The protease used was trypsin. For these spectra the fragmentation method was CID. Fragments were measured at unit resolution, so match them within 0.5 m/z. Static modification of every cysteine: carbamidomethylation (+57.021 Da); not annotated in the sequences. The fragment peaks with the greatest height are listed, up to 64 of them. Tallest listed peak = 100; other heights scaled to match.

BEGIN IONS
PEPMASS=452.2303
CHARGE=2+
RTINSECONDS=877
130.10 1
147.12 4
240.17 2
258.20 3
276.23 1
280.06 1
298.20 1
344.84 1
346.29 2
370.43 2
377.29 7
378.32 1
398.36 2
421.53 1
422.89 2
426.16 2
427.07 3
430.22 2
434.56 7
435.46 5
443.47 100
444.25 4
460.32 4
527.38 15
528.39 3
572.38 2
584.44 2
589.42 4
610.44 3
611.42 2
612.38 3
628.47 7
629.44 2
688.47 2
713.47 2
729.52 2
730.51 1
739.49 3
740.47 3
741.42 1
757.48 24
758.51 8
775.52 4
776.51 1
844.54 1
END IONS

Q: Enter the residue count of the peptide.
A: The peptide has 8 residues.

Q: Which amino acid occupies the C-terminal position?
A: K (lysine).

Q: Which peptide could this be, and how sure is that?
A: QSVENAQK
Reliability: 99%
Alternative assignments: none

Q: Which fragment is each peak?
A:
443.47 → p-H2O++
757.48 → b7
460.32 → y4
589.42 → y5
775.52 → y7
147.12 → y1
740.47 → b7-NH3
612.38 → b6-NH3
258.20 → y2-NH3
739.49 → b7-H2O
729.52 → a7
629.44 → b6
346.29 → y3
776.51 → y7 isotope
741.42 → b7-NH3 isotope

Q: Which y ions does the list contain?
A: y1, y3, y4, y5 and y7.

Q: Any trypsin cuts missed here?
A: None.

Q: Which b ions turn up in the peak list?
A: b6 and b7.